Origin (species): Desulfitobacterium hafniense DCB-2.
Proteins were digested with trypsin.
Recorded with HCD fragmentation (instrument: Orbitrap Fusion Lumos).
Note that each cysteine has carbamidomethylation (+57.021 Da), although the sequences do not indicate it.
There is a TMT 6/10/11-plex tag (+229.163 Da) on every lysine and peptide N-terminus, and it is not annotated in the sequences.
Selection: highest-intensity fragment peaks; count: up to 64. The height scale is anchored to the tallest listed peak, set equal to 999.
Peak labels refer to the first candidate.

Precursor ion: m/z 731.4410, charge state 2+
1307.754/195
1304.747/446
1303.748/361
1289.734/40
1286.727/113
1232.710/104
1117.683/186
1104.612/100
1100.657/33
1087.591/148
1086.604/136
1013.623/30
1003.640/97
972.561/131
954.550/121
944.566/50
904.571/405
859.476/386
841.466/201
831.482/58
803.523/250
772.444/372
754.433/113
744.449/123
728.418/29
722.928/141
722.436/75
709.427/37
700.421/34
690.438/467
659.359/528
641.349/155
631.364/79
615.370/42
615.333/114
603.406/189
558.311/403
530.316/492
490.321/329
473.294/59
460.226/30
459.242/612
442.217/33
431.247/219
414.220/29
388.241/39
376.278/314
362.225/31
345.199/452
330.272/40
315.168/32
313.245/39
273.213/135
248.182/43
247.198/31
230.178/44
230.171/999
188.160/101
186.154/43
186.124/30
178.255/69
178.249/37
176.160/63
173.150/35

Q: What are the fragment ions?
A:
mz,ion
230.171,tag ion
315.168,int. NVT
345.199,b1
376.278,y1
431.247,a2
442.217,b2-NH3
459.242,b2
473.294,y2-NH3
490.321,y2
530.316,a3
558.311,b3
603.406,y3
631.364,a4
641.349,b4-H2O
659.359,b4
690.438,y4
722.436,prec-H2O^2+
722.928,prec-NH3^2+
744.449,a5
754.433,b5-H2O
772.444,b5
803.523,y5
831.482,a6
841.466,b6-H2O
859.476,b6
904.571,y6
944.566,a7
954.550,b7-H2O
972.561,b7
1003.640,y7
1086.604,b8
1100.657,y8-NH3
1117.683,y8

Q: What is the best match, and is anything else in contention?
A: DNVTLSLNK, near certain